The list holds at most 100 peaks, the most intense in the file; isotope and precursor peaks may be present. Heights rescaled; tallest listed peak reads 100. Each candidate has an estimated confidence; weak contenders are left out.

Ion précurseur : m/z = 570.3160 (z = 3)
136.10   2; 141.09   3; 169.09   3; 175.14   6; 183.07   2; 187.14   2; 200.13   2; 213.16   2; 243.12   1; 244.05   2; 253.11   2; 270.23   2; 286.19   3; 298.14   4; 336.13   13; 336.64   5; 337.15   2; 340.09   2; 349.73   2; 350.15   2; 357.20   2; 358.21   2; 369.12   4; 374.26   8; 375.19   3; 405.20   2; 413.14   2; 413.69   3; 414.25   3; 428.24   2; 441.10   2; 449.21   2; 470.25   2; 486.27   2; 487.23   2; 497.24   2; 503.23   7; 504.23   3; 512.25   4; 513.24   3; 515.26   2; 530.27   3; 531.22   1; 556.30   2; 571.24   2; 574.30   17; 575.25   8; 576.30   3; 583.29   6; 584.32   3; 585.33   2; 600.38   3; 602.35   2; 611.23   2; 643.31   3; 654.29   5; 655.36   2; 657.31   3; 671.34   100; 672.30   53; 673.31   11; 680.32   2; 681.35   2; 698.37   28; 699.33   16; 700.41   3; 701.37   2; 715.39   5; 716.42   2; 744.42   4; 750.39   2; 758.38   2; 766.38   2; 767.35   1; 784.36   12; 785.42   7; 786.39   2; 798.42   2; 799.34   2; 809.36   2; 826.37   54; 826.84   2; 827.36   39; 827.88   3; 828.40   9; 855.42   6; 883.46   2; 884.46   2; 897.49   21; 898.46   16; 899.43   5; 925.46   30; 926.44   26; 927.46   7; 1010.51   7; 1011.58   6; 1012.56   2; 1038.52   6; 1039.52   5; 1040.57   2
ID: LRLEADQVLPAEAQR
Confidence in the match: 0.99
Modified residues: none | Precursor mass error: -0.4 ppm | Intensity explained: 60% | Backbone bonds with an ion: 11 of 14 | Protein match: Band 7 protein (Tery_0314, Q119N4) | Protein positions: 323-337 | Species: Trichodesmium erythraeum
Fragment ions: y6 at 671.34, b7 at 826.37, y6 isotope at 672.30, b8 at 925.46, b6 at 698.37, a8 at 897.49, y5 at 574.30, b6 isotope at 699.33, y6(2+) at 336.13, y7 at 784.36, y5 isotope at 575.25, y3 at 374.26, y4 at 503.23, y7 isotope at 785.42, b5 at 583.29, y1 at 175.14, b9 at 1038.52, y6-17 at 654.29, b4 at 512.25, b7(2+) at 413.69, y3 isotope at 375.19, b5 isotope at 584.32, y8 at 883.46, b2 at 270.23, y6-17 isotope at 655.36, b6-18 at 680.32

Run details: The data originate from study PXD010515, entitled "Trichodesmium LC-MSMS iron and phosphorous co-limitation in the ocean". Sampled organism(s): Trichodesmium erythraeum IMS101. The sample: strain: IMS101. Proteolysis: trypsin. For these measurements the instrument was Orbitrap Fusion. MS2 resolution: low (0.5 m/z tolerance).